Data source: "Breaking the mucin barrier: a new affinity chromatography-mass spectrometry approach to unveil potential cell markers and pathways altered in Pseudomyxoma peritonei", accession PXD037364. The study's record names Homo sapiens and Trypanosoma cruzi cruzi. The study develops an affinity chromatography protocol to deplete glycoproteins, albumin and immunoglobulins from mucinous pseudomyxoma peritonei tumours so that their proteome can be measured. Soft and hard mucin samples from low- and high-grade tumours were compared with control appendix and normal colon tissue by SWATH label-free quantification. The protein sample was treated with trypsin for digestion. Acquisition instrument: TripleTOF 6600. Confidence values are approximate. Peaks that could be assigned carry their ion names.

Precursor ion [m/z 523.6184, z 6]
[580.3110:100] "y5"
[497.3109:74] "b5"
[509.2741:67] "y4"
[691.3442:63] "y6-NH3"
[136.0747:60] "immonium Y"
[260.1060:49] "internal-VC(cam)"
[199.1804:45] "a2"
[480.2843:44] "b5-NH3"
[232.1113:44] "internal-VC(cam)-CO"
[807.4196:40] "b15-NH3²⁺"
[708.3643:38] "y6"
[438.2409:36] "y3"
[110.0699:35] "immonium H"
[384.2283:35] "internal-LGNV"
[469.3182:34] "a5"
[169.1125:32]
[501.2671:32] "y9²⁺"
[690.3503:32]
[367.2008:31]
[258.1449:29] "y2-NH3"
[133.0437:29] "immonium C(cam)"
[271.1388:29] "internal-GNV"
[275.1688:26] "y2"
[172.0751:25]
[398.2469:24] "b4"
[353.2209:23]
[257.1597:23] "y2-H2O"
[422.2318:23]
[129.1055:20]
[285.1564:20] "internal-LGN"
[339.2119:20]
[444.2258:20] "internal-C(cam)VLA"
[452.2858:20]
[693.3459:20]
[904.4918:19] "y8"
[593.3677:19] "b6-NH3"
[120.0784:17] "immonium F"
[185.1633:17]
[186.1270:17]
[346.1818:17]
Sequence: LLGNVLVC(cam)VLAHHFGKEFTPPVQAAYQK
How sure: 90%
Close rivals: none close
Modifications: carbamidomethylation on C8
Molecular formula: C146H226N38O37S
Calculated mass: 3135.6692 Da
Backbone bonds with an ion: 9 of 27
From protein: Hemoglobin subunit beta (HBB, P68871)
Taxon: Homo sapiens